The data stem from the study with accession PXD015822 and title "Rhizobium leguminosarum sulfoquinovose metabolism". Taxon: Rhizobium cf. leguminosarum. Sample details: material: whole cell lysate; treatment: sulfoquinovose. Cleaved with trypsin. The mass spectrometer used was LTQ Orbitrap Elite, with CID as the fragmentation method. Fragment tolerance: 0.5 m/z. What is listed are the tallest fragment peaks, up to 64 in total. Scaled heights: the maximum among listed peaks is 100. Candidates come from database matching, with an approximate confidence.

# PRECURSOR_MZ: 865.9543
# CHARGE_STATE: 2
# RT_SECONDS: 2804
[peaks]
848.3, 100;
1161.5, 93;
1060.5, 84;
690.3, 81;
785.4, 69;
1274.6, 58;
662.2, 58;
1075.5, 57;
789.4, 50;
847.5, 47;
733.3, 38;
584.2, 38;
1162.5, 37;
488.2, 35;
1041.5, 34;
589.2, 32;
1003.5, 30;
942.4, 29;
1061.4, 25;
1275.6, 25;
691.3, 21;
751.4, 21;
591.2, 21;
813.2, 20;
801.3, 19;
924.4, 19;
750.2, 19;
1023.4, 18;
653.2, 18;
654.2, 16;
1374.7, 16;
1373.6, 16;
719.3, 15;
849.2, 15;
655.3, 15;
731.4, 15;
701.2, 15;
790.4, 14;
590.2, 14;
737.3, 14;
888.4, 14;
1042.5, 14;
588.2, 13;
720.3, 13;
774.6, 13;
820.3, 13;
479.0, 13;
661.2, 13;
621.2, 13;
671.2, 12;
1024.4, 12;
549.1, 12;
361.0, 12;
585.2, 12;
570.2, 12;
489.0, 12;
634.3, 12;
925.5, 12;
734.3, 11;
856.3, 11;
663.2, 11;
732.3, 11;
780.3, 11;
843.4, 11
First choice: GNSVVITGDVVTTNQAR (prob. 99%)
Mods: none | Molecular formula: C71H123N23O27 | Monoisotopic mass: 1729.8959 Da | Mass error: -1.1 ppm | Intensity explained: 50% | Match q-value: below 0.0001 | Measured neutral mass: 1729.894 Da | Order not shown by the fragments: G1-V4, N14-R17
Explained peaks: 488.2 = y4 | 589.2 = y5 | 690.3 = y6 | 789.4 = y7 | 888.4 = y8 | 1003.5 = y9 | 1060.5 = y10 | 1161.5 = y11 | 1274.6 = y12 | 1373.6 = y13 | 570.2 = b6 | 671.2 = b7 | 843.4 = b9 | 942.4 = b10 | 1041.5 = b11 | 653.2 = b7-H2O | 924.4 = b10-H2O | 1023.4 = b11-H2O | 489.0 = y4 iso1 | 590.2 = y5 iso1 | 691.3 = y6 iso1 | 790.4 = y7 iso1 | 925.5 = b10-H2O iso1 | 1024.4 = b11-H2O iso1 | 1061.4 = y10 iso1 | 1162.5 = y11 iso1 | 1275.6 = y12 iso1 | 1374.7 = y13 iso1